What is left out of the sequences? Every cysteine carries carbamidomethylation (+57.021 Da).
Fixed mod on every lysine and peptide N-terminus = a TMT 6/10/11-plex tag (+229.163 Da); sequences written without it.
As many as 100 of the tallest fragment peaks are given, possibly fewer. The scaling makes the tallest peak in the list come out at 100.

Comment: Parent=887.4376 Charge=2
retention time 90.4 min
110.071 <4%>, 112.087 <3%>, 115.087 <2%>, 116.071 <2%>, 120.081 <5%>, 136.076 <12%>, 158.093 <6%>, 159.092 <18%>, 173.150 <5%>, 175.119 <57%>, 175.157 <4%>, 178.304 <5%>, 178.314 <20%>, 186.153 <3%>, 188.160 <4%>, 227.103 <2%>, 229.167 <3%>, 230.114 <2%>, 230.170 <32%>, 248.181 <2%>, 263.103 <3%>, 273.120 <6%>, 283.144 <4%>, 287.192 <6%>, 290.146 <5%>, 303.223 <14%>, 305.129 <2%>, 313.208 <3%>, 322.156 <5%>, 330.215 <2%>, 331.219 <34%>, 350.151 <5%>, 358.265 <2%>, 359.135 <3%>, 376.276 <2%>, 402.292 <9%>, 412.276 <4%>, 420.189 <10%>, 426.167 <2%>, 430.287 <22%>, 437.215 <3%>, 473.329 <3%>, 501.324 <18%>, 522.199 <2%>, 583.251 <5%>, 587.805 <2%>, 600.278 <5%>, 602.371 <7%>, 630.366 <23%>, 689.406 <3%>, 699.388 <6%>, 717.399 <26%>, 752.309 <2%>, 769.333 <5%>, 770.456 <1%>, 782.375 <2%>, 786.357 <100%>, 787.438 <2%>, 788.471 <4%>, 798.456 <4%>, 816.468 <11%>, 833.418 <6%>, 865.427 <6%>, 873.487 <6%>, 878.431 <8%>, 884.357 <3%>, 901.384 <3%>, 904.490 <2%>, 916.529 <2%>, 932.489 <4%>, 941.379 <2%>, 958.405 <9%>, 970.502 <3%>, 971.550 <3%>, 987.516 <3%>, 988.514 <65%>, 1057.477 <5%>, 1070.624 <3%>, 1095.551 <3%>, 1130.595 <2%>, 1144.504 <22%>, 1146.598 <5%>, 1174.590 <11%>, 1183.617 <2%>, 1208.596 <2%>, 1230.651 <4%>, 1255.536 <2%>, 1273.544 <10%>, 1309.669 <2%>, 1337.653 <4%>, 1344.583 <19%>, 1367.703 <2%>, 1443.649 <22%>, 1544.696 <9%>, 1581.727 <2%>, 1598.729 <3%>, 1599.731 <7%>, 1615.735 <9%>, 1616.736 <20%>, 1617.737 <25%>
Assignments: y1 +R 175.119, y2 +D 290.146, y3 +F 437.215, y4 +Y 600.278, y5 +W 786.357, y6 +D 901.384, y7 +G 958.405, y8 +V 1057.477, y9 +S 1144.504, y10 +E 1273.544, y11 +A 1344.583, y12 +V 1443.649, b1 +T 331.219, b2 +V 430.287, b3 +A 501.324, b4 +E 630.366, b5 +S 717.399, b6 +V 816.468, b7 +G 873.487, b8 +D 988.514, b9 +W 1174.590, b10 +Y 1337.653, y1-NH3 158.093, y2-NH3 273.120, y3-NH3 420.189, y4-NH3 583.251, y5-NH3 769.333, y6-NH3 884.357, y7-NH3 941.379, y10-H2O 1255.536, b2-H2O 412.276, b5-H2O 699.388, b6-H2O 798.456, b8-H2O 970.502, a1 303.223, a2 402.292, a3 473.329, a4 602.371, a5 689.406, a6 788.471, a9 1146.598, a10 1309.669, precursor-H2O++ 878.431, internal FD 263.103, internal WY-CO 322.156, internal WY 350.151, internal GDW 359.135, internal YFD 426.167, internal GDWY 522.199, imm(R-NH3) 112.087, imm(F) 120.081, imm(Y) 136.076, imm(W) 159.092, cleaved tag 230.170
Sequence: TVAESVGDWYFDR
Reliability: 0.99
Chemical formula: C78[13C]4H117N18[15N]O25
Explained intensity: 77%
Neutral mass: 1772.861 Da

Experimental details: The origin of the sample is Arabidopsis thaliana. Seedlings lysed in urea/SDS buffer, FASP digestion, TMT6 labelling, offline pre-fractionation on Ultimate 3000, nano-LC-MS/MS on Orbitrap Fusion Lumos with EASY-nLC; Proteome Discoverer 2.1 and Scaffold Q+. The sample: strain: Col-4; material: seedlings; genotype: wild type; medium: half-strength Murashige and Skoog, 1% sucrose, agar; fraction: 5. Proteins were cut into peptides with trypsin. Data were collected with HCD fragmentation on Orbitrap Fusion Lumos.